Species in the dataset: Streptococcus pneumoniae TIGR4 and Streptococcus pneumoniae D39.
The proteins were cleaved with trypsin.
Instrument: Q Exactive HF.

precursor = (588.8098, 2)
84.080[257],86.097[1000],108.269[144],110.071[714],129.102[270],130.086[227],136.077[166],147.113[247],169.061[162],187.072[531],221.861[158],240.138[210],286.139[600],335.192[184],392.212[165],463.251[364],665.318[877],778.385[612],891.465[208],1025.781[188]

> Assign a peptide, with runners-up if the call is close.
- EGVIISDAGSTK (99%)

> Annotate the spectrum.
y1 +K = 147.11; y3 +ST = 335.19; y4 +G = 392.21; y5 +A = 463.25; y7 +SD = 665.32; y8 +I = 778.39; y9 +I = 891.47; b2 +EG = 187.07; b3 +V = 286.14; y1-H2O = 129.10; y1-NH3 = 130.09; b2-H2O = 169.06; imm. K-NH3 = 84.08; imm. L/I = 86.10